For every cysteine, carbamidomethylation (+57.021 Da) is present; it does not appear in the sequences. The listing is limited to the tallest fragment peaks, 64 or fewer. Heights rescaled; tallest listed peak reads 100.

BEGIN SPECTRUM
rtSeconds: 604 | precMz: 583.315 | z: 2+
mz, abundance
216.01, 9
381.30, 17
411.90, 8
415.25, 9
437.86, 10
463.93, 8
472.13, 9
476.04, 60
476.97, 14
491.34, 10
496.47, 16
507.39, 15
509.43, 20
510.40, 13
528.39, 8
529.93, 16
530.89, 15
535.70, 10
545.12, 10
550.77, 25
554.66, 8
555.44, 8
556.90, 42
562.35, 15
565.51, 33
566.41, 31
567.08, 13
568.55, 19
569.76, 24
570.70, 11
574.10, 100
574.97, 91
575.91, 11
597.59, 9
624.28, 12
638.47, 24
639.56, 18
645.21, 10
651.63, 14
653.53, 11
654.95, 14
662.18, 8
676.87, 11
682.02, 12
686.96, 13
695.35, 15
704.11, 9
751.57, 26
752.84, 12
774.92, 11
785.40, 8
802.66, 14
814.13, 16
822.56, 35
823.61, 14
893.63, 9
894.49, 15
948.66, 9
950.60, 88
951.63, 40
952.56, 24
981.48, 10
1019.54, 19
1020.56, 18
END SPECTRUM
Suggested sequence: SQGAALEKYAK (99%)
Modifications: none
Calculated monoisotopic mass: 1164.6139 Da
Matched intensity: 40%
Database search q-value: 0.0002
Protein match: Malate dehydrogenase, cytoplasmic (Mdh1, O88989)
Protein positions: 111-121
Observed mass: 1164.615 Da
Order taken from the database: S1-Q2
Matched peaks:
381.30 y3
509.43 y4
638.47 y5
751.57 y6
822.56 y7
411.90 y7^2
893.63 y8
950.60 y9
476.04 y9^2
415.25 b5
528.39 b6
785.40 b8
948.66 b9
1019.54 b10
491.34 y4-H2O
574.10 precursor-H2O^2
823.61 y7 iso1
951.63 y9 iso1

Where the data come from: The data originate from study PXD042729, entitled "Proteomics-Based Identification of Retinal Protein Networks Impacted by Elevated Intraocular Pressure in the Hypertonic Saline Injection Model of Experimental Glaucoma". Biological source: Rattus norvegicus. Recorded for this sample: strain: Brown Norway; material: retina; health: ocular hypertension; treatment: hypertonic saline episcleral vein injection; time: 3 weeks after ocular hypertension. The digest was prepared with trypsin. MS instrument: LTQ Orbitrap Velos. Fragments were measured at unit resolution, so match them within 0.5 m/z.